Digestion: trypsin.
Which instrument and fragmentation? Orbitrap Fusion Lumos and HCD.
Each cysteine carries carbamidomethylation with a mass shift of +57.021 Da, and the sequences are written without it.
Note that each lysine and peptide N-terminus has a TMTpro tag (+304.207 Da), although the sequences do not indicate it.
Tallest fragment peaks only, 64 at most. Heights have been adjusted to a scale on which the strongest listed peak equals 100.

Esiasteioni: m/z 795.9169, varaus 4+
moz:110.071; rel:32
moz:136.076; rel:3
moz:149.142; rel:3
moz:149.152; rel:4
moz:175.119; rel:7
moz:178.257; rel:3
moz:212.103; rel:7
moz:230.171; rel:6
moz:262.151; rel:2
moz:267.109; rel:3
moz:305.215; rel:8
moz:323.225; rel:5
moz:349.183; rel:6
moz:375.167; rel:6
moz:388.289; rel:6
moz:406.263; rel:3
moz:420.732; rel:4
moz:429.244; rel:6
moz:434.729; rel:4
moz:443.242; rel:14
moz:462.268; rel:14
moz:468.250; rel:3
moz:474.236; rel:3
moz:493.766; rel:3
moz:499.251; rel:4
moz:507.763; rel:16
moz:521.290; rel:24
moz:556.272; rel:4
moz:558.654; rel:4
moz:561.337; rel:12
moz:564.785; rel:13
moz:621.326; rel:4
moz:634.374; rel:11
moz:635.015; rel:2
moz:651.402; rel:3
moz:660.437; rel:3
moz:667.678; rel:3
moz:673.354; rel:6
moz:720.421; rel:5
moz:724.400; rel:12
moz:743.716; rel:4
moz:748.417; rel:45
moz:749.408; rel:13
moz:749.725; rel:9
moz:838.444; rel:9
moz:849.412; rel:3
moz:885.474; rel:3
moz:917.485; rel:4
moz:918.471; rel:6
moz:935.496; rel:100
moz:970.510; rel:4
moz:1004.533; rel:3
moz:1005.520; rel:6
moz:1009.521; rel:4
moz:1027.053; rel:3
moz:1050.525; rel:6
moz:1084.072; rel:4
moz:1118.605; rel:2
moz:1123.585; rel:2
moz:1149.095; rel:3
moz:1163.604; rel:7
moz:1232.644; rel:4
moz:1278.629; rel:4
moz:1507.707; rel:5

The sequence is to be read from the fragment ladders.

Converting the precursor at m/z 795.9169 (4+) to neutral mass gives 3179.638 Da.

The y ions, taken from the C-terminus, build up from water plus a proton (19.018):
y1 175.119: +156.101 = R
y2 262.151: +87.032 = S
y3 349.183: +87.032 = S
y4 462.268: +113.085 = L/I
y5 561.337: +99.069 = V
y6 724.400: +163.063 = Y
y7 838.444: +114.044 = N
y8 935.496: +97.052 = P
y9 1050.525: +115.029 = D
y10 1163.604: +113.079 = L/I
y11 1278.629: +115.025 = D
y ion 1507.707: +229.078 = perhaps D + N (order unknown)
MH+ exceeds the last y ion by 1672.94, corresponding to unidentified residues

From the N-terminus, the b series, with one proton (1.007) as its origin:
b1 406.263: +405.256 = T with the terminal +304.21
b2 521.290: +115.027 = D
b3 634.374: +113.084 = L/I
b4 748.417: +114.043 = N
b5 885.474: +137.057 = H

Given the precursor mass, the b ion at 885.474 and the y ion at 1507.707 break bonds that are 788.47 apart: unidentified residues

Partial sequence: TDLNH<788.47><229.078>DLDPNYVLSSR. Any L could be I.

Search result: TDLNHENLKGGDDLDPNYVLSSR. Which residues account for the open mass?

ENLK[+304.2071] accounts for the 788.47 gap (calc. 788.472).
GGD accounts for the 229.078 gap (calc. 229.070).
The peptide's calculated mass is 3179.634 Da.

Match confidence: firm
Fragment annotation: 110.071 (immonium H); 136.076 (immonium Y); 175.119 (y1); 212.103 (internal PN); 262.151 (y2); 267.109 (internal HE); 305.215 (whole tag); 349.183 (y3); 375.167 (internal PNY); 406.263 (b1); 434.729 (b5-NH3++); 443.242 (b5++); 462.268 (y4); 468.250 (y8++); 474.236 (internal PNYV); 499.251 (b6-NH3++); 507.763 (b6++); 521.290 (b2); 556.272 (b7-NH3++); 558.654 (b9+++); 561.337 (y5); 564.785 (b7++); 621.326 (b8++); 634.374 (b3); 635.015 (b12+++); 660.437 (internal NLK); 673.354 (b13+++); 720.421 (a4); 724.400 (y6); 748.417 (b4); 838.444 (y7); 885.474 (b5); 917.485 (y8-H2O); 918.471 (y8-NH3); 935.496 (y8); 970.510 (y15++); 1009.521 (b13++); 1027.053 (y16++); 1050.525 (y9); 1084.072 (y17++); 1123.585 (b15++); 1163.604 (y10); 1278.629 (y11); 1507.707 (y14)